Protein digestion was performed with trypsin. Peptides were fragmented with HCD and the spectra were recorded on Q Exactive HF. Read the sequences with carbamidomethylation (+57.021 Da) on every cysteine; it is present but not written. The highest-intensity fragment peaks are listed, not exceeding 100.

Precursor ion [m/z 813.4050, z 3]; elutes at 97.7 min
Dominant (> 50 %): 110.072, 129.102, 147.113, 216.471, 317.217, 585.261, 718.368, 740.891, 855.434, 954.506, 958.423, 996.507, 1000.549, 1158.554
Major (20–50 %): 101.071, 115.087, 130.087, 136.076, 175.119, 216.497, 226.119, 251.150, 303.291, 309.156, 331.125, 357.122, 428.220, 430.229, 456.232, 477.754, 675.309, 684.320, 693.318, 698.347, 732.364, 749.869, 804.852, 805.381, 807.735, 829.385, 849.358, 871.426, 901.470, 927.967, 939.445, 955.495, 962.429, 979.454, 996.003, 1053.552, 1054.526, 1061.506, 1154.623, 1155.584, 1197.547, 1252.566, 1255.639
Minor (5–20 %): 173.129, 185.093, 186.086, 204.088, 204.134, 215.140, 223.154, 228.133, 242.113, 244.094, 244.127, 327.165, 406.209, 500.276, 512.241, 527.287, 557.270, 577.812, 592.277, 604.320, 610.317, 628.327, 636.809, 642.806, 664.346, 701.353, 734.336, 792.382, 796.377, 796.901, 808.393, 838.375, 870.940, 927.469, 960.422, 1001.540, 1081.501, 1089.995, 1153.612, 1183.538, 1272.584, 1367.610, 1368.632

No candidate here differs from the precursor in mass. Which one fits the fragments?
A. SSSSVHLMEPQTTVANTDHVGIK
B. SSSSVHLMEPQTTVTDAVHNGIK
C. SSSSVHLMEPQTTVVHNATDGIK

Answer: C, SSSSVHLMEPQTTVVHNATDGIK. Matched b and y ion counts: 24 for A, 24 for B and 29 for C.

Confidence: near certain
Annotated peaks:
- 147.113: y1
- 317.217: y3
- 604.320: y6
- 718.368: y7
- 855.434: y8
- 428.220: y8^2
- 954.506: y9
- 477.754: y9^2
- 1053.552: y10
- 527.287: y10^2
- 1154.623: y11
- 577.812: y11^2
- 1255.639: y12
- 628.327: y12^2
- 740.891: y14^2
- 870.940: y16^2
- 927.469: y17^2
- 996.003: y18^2
- 585.261: b6
- 698.347: b7
- 829.385: b8
- 958.423: b9
- 1183.538: b11
- 592.277: b11^2
- 642.806: b12^2
- 693.318: b13^2
- 792.382: b15^2
- 1061.506: b20^2
- 1089.995: b21^2
- 129.102: y1-H2O
- 130.087: y1-NH3
- 701.353: y7-NH3
- 732.364: y14-NH3^2
- 796.901: y15-NH3^2
- 244.094: b3-H2O
- 331.125: b4-H2O
- 1367.610: b13-H2O
- 1368.632: b13-NH3
- 684.320: b13-H2O^2
- 734.336: b14-NH3^2
- 1081.501: b21-NH3^2
- 557.270: a6
- 807.735: parent-NH3^3
- 186.086: internal NA
- 223.154: internal HL-CO
- 226.119: internal PQ
- 251.150: internal HL
- 309.156: internal PQT-H2O
- 327.165: internal PQT
- 430.229: internal QTTV
- 101.071: immonium Q
- 110.072: immonium H
- 927.967: y17^2 iso1
- 996.507: y18^2 iso1